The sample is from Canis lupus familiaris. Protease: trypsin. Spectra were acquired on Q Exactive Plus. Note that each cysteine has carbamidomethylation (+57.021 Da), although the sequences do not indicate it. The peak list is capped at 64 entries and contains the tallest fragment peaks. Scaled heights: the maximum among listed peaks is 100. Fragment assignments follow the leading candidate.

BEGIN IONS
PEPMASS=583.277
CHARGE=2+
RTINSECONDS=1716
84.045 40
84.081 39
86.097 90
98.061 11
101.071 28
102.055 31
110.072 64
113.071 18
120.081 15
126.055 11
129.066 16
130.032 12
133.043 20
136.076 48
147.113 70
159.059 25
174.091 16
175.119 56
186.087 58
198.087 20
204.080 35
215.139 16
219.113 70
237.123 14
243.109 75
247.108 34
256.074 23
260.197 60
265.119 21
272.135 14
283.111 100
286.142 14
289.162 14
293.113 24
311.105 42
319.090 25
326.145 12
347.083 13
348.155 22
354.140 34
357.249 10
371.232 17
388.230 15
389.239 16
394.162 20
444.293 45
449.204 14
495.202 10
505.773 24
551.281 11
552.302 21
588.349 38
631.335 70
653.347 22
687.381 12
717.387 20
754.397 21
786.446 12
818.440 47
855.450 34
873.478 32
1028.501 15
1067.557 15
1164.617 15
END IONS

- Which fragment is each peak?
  {"y1+": 147.113, "y2+": 260.197, "y3+": 389.239, "y4+": 552.302, "y5+": 653.347, "y6+": 754.397, "y7+": 855.450, "b2+": 311.105, "y3-H2O+": 371.232, "b2-CH4SO+": 247.108, "b3-CH4SO+": 348.155, "b4-CH4SO+": 449.204, "a2+": 283.111, "internal-TYE": 394.162, "immonium E-H2O": 84.045, "immonium K-NH3": 84.081, "immonium L/I": 86.097, "immonium E": 102.055, "immonium Y": 136.076}

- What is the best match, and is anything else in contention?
  M(+15.99)YTTTYELK (prob. 99%)
Probable co-eluting peptide: EGGQLPPGHSVQDGVLR/3 at m/z 582.64, with y1+ 175.119, y4+ 444.293, y6+ 687.381, y7+ 786.446, y8+ 873.478, y10+ 1067.557, y11+ 1164.617